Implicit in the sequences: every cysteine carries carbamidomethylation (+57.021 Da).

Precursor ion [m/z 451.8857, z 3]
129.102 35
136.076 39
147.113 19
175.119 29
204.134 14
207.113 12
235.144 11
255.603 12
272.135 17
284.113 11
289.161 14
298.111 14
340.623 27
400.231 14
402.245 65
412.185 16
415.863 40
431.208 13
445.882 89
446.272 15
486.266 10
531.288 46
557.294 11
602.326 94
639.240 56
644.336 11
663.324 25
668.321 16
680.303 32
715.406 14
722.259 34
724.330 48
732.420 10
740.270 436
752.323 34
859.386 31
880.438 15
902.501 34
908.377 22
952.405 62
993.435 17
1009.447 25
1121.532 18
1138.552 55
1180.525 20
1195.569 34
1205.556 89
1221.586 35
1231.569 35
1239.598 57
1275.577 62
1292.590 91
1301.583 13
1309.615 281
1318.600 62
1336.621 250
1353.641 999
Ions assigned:
175.119: y1
289.161: y2
402.245: y3
531.288: y4
602.326: y5
715.406: y6
1138.552: y9
1239.598: y10
639.240: b5
752.323: b6
412.185: b7(2+)
952.405: b8
272.135: y2-17
993.435: y8-17
1121.532: y9-17
1221.586: y10-18
724.330: a6
445.882: p-18(3+)
1353.641: p
Proposed peptide: NTKQEIAEINR plus a calcium ion in place of two protons (+37.947 Da), site not determined [highly likely]
Observed mass: 1352.635 Da

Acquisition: Material from Homo sapiens was analysed. Digestion protease: trypsin. Acquisition was done on Orbitrap Fusion Lumos. The peak lists were processed by MaxQuant, which moves fragments of known charge to their 1+ m/z.